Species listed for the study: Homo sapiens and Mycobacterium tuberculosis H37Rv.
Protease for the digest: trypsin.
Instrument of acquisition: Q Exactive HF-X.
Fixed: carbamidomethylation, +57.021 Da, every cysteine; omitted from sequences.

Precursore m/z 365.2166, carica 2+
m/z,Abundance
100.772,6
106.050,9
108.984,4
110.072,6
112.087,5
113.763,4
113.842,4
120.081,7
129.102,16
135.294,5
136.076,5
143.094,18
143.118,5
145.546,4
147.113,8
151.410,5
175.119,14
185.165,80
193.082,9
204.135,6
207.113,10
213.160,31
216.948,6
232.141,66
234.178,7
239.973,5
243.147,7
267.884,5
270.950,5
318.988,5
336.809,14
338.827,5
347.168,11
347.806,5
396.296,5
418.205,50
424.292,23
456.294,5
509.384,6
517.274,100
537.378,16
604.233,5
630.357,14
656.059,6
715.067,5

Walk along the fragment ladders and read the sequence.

Precursor m/z = 365.2166, charge = 2+, neutral mass = 728.419 Da.

y series | from C-terminus | start H2O + H+ (19.018):
y1 175.119: +156.101 = R
y2 232.141: +57.022 = G
y3 347.168: +115.027 = D
y4 418.205: +71.037 = A
y5 517.274: +99.069 = V
y6 630.357: +113.083 = L/I
How far from the last y ion to MH+? 99.07 = V

Spectrum assigned to VLVADGR (calc. 728.418 Da). The steps do not tell L from I, so the letters chosen there are not shown by the ladders.

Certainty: almost certain
Fragment matches:
175.12 → y1
232.14 → y2
347.17 → y3
418.21 → y4
517.27 → y5
630.36 → y6
213.16 → b2
185.17 → a2
112.09 → Imm-R-NH3